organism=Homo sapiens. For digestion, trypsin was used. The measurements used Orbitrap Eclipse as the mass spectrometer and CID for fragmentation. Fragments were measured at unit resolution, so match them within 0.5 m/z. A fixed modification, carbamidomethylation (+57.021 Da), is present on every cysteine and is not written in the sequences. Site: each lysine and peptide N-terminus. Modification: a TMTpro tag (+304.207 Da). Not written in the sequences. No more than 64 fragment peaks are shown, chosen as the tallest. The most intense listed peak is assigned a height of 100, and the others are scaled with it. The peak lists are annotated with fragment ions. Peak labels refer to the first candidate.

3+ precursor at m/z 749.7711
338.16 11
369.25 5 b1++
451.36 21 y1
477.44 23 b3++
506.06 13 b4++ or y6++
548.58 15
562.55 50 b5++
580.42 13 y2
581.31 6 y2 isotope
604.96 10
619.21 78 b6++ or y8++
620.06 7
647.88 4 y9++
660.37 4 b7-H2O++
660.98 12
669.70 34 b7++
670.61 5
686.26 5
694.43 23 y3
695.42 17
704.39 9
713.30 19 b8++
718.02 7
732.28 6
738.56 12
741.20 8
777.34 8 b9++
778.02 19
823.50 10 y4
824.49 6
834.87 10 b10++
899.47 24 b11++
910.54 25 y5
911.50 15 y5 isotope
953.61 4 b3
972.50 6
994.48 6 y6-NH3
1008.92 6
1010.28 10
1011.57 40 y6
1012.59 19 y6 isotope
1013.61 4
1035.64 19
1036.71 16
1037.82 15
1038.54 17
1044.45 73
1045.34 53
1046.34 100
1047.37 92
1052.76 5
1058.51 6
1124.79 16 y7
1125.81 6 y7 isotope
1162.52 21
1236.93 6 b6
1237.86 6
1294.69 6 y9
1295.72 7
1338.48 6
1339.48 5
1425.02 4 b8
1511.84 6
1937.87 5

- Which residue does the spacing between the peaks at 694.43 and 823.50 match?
  The peaks are 129.07 apart, matching glutamate (E) with residue mass 129.04.

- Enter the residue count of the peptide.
  12 residues long.

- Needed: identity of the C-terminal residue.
  Lysine, symbol K.

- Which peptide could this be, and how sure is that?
  KSEGLITSENEK - near certain